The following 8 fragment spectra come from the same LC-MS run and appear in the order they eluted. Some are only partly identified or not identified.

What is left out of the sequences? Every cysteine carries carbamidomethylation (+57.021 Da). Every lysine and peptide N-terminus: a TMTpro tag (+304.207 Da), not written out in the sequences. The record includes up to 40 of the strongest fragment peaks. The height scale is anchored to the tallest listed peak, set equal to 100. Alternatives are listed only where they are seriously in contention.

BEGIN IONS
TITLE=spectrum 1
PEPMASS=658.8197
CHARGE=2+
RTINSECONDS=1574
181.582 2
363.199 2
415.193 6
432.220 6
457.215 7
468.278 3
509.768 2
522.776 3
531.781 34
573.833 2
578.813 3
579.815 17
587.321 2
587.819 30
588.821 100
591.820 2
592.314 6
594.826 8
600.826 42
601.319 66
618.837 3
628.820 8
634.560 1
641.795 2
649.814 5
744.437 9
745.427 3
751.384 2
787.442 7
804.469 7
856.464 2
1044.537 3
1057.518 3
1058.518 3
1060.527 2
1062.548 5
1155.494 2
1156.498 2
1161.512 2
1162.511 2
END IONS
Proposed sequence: YYRS(ph)TSR - medium; or YYRSTS(ph)R - very low
Species: Plasmodium falciparum
Peak identities, taking the likeliest candidate: y3 363.199; y4-H3PO4 432.220; b1 468.278; b6-H3PO4²⁺ 522.776; precursor-H2O²⁺ 649.814; y6-H3PO4 751.384; b3 787.442; b4-H3PO4 856.464; b6-H3PO4 1044.537

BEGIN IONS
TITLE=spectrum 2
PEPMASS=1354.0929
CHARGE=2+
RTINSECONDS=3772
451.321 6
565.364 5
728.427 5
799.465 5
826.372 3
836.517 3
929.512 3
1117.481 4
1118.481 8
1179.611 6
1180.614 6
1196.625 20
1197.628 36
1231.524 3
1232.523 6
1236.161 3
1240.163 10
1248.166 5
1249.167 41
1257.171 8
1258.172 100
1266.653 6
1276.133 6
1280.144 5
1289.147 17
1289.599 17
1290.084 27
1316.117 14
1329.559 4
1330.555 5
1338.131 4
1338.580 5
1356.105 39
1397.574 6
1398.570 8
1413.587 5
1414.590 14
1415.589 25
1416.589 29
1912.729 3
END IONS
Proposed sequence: NNMCYENNS(ph)PGNEAYNK - fairly high
Monoisotopic mass: 2706.1701 Da | Species: Plasmodium falciparum
Peak identities: y1 451.321; y2 565.364; y3 728.427; y4 799.465; y8 1196.625; b9-H3PO4 1413.587

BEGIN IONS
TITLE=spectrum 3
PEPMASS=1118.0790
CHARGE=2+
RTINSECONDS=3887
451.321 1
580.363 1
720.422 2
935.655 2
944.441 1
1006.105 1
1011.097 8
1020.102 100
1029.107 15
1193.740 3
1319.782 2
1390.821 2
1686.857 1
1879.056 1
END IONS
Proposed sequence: VVKEEGS(ph)AS(ph)EK - fairly high
Monoisotopic mass: 2234.1418 Da | Species: Plasmodium falciparum
Peak identities: y1 451.321; y2 580.363; y4-H3PO4 720.422; b3 935.655; y6-H3PO4 944.441; b5 1193.740; b7-H3PO4 1319.782; b8-H3PO4 1390.821; b10-H3PO4 1686.857

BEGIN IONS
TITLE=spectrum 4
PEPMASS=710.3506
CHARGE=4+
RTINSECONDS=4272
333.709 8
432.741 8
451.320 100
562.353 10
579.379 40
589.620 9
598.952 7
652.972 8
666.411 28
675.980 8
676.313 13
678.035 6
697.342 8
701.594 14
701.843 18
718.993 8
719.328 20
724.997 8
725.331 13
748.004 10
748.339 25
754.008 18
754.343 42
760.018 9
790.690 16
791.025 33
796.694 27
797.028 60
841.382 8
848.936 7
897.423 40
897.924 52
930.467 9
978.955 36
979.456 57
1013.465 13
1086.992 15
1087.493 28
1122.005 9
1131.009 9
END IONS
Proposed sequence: HLEDLERSNS(ph)DIYSESQK - low; or HLEDLERS(ph)NSDIYSESQK - very low; or HLEDLERSNSDIY(ph)SESQK - very low; or HLEDLERSNSDIYS(ph)ESQK - very low
Species: Plasmodium falciparum
Peak identities, taking the likeliest candidate: y3²⁺ 333.709; y5-H2O²⁺ 432.741; y1 451.320; y2-NH3 562.353; y2 579.379; b13³⁺ 652.972; y3 666.411; b15³⁺ 724.997; b15³⁺ 13C 725.331; b16³⁺ 754.008; b16³⁺ 13C 754.343; b17³⁺ 796.694; b17³⁺ 13C 797.028; b12²⁺ 897.423; b12²⁺ 13C 897.924; b13²⁺ 978.955; b13²⁺ 13C 979.456; b14-H2O²⁺ 1013.465; b15²⁺ 1086.992; b15²⁺ 13C 1087.493; b16-NH3²⁺ 1122.005

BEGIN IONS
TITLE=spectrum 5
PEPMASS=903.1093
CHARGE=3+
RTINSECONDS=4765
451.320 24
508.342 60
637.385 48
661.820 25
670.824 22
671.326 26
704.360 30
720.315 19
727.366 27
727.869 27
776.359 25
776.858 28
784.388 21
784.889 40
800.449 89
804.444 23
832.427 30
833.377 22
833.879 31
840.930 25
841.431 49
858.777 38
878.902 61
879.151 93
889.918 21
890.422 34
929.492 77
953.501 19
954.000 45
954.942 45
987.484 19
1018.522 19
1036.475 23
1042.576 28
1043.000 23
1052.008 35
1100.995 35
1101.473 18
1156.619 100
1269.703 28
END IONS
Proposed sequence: NSS(ph)EPSDVTHINIEYEGK - low; or NS(ph)SEPSDVTHINIEYEGK - very low
Species: Plasmodium falciparum
Peak identities, taking the likeliest candidate: y1 451.320; y2 508.342; y3 637.385; b10-H3PO4²⁺ 670.824; b10-H3PO4²⁺ 13C 671.326; b4-H3PO4 704.360; b11-H3PO4²⁺ 727.366; b11-H3PO4²⁺ 13C 727.869; b11²⁺ 776.359; b11²⁺ 13C 776.858; b12-H3PO4²⁺ 784.388; b12-H3PO4²⁺ 13C 784.889; y4 800.449; b12²⁺ 833.377; b12²⁺ 13C 833.879; b13-H3PO4²⁺ 840.930; b13-H3PO4²⁺ 13C 841.431; b13²⁺ 889.918; b13²⁺ 13C 890.422; y5 929.492; y14²⁺ 953.501; y6 1042.576; y7 1156.619; y8 1269.703

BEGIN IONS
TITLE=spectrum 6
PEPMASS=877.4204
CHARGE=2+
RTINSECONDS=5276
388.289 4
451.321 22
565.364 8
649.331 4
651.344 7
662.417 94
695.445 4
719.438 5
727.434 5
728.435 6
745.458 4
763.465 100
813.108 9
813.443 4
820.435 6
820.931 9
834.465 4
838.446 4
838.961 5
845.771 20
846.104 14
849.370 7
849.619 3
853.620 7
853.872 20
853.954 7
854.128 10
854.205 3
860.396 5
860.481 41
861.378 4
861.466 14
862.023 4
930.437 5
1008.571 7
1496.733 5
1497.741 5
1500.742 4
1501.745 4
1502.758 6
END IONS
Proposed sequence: NYYS(ph)DFEK - medium; or NYY(ph)SDFEK - very low; or NY(ph)YSDFEK - very low
Species: Plasmodium falciparum
Peak identities, taking the likeliest candidate: y1 451.321; y3 727.434

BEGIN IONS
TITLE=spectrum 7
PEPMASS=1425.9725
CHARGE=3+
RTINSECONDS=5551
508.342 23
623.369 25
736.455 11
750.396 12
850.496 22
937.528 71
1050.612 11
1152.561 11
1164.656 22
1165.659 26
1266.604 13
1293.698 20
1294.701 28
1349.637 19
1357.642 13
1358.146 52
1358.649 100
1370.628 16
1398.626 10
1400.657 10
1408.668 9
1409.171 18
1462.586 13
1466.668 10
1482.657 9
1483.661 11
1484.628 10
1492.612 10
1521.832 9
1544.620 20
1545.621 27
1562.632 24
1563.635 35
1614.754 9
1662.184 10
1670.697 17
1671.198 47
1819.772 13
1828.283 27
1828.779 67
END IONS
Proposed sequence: NTETSSNNNDT(ph)PSNNNDTSSYNNIENISNIDGK - low; or NTETS(ph)SNNNDTPSNNNDTSSYNNIENISNIDGK - very low; or NTETSS(ph)NNNDTPSNNNDTSSYNNIENISNIDGK - very low
Peak identities, taking the likeliest candidate: y2 508.342; y3 623.369; y4 736.455; b4 750.396; y5 850.496; y6 937.528; y7 1050.612; y8 1164.656; y8 13C 1165.659; y9 1293.698; y9 13C 1294.701; y22²⁺ 1357.642; b11-H2O 1544.620; b11-H2O 13C 1545.621; b11 1562.632; b11 13C 1563.635

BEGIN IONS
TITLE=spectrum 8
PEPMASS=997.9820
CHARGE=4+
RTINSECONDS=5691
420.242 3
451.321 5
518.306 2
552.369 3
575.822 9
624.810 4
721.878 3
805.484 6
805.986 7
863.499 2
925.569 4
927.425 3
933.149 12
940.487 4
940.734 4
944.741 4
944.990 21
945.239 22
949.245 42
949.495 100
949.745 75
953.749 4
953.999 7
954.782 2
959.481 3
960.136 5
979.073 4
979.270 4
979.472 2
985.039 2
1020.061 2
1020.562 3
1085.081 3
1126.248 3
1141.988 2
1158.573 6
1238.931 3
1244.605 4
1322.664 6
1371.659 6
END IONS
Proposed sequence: DNKS(ph)DYENS(ph)EANEDNIRITSPYLTK - low; or DNKS(ph)DYENSEANEDNIRITS(ph)PYLTK - very low
Peak identities, taking the likeliest candidate: b1 420.242; y1 451.321; b4-H3PO4²⁺ 518.306; y2 552.369; b5-H3PO4²⁺ 575.822; b5²⁺ 624.810; b7-H3PO4²⁺ 721.878; y11²⁺ 805.484; y11²⁺ 13C 805.986; y5 925.569; y15²⁺ 1020.061; y15²⁺ 13C 1020.562

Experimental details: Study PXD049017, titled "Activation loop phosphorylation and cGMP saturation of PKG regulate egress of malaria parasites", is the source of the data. Biological source: Plasmodium falciparum 3D7. Conditions of this sample: strain: 3D7; material: schizonts; treatment: compound 2 for 2 h then washout for 15 min; extract: phosphopeptides (SMOAC TiO2 and Fe-NTA), high pH reversed-phase fraction; tmt mix: PKG-GFP control, pkg T695A and pkg T695E lines (rapamycin treated), 3 biological x 2 technical replicates; fraction: 4. Cleaved with trypsin. Acquired on Orbitrap Eclipse with CID.